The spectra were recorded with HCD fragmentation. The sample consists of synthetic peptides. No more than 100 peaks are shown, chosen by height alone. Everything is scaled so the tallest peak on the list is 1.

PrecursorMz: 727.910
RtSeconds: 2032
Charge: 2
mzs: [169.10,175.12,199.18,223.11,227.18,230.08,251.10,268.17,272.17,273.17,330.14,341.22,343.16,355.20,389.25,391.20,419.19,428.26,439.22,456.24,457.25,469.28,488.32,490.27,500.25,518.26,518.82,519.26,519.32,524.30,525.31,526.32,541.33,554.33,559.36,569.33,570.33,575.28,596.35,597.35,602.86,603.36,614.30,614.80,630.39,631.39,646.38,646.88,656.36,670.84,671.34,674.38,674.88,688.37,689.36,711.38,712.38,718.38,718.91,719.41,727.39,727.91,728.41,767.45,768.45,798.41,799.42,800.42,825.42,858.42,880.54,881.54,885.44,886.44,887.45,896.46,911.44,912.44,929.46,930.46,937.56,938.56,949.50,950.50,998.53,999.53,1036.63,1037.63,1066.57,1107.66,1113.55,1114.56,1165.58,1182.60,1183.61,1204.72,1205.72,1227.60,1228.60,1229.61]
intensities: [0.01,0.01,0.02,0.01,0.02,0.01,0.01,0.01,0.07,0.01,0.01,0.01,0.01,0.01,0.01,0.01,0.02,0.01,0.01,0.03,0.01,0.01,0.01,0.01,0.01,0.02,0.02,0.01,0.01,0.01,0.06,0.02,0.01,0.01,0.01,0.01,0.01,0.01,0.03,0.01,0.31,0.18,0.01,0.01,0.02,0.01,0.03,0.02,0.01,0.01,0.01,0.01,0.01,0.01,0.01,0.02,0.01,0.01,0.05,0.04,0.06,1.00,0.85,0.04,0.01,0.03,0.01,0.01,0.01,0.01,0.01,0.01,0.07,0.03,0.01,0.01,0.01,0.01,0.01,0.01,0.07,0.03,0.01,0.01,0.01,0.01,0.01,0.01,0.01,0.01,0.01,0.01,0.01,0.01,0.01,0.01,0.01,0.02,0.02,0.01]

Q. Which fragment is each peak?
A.
m/z 169.10: internal PA
m/z 175.12: y1+
m/z 223.11: a2+
m/z 251.10: b2+
m/z 268.17: internal PAV
m/z 330.14: b3-H2O+
m/z 355.20: internal SPAV
m/z 389.25: y3+
m/z 391.20: a4+
m/z 419.19: b4+
m/z 469.28: y9++
m/z 488.32: y4+
m/z 490.27: a5+
m/z 500.25: b5-H2O+
m/z 518.26: b5+
m/z 518.82: y10++
m/z 519.26: b5+ isotope
m/z 519.32: y10++ isotope
m/z 554.33: y11++
m/z 559.36: y5+
m/z 575.28: b6+
m/z 602.86: y12++
m/z 603.36: y12++ isotope
m/z 630.39: y6+
m/z 631.39: y6+ isotope
m/z 646.38: y13++
m/z 646.88: y13++ isotope
m/z 688.37: b7+
m/z 689.36: b7+ isotope
m/z 718.91: precursor-H2O++
m/z 719.41: precursor-H2O++ isotope
m/z 727.91: precursor++
m/z 728.41: precursor++ isotope
m/z 767.45: y7+
m/z 768.45: y7+ isotope
m/z 825.42: b8+
m/z 880.54: y8+
m/z 881.54: y8+ isotope
m/z 896.46: b9+
m/z 937.56: y9+
m/z 938.56: y9+ isotope
m/z 1036.63: y10+
m/z 1037.63: y10+ isotope
m/z 1066.57: b11+
m/z 1107.66: y11+
m/z 1204.72: y12+
m/z 1205.72: y12+ isotope

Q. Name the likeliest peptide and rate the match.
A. YSPAVGLHAAVTLR
Conf.: firm
Likely also present: ILNDLSSDAPGVPR (2+), giving b2+ 227.18, y2+ 272.17, b3+ 341.22, y4+ 428.26, b4+ 456.24, y5+ 525.31, b5+ 569.33, y6+ 596.35, b6+ 656.36, y7+ 711.38, y8+ 798.41, b8+ 858.42, y9+ 885.44, b9+ 929.46, y10+ 998.53, y11+ 1113.55, b12+ 1182.60, y12+ 1227.60